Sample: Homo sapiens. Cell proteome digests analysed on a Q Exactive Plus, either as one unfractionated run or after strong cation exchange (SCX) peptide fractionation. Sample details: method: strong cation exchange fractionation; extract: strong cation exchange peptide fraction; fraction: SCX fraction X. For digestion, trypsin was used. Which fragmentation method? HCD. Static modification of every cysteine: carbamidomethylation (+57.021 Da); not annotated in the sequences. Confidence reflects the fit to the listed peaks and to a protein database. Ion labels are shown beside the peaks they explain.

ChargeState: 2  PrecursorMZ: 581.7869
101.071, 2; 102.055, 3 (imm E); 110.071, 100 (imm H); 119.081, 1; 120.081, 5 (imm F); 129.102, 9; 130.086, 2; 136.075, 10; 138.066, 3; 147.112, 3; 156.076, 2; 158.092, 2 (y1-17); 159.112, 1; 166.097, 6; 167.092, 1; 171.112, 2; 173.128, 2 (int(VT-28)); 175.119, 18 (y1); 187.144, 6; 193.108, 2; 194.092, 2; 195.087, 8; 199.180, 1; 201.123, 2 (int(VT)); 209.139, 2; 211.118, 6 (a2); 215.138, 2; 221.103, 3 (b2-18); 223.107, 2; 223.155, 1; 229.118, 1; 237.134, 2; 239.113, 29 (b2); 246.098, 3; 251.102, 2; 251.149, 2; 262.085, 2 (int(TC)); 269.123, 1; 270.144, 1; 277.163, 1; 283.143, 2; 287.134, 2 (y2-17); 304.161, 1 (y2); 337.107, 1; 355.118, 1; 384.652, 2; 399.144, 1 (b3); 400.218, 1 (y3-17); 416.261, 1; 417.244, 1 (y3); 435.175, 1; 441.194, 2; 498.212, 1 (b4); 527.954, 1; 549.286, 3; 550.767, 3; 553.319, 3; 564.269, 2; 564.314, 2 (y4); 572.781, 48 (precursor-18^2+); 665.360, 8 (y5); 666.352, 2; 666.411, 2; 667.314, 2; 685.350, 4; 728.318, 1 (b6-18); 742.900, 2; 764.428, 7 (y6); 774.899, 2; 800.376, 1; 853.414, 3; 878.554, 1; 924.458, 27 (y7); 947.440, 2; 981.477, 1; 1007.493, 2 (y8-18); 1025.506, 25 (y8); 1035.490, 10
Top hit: HTCVTFLER (65%) / HTCVTFIER (35%)
Leucine and isoleucine cannot be told apart here.
Measured neutral mass: 1161.559 Da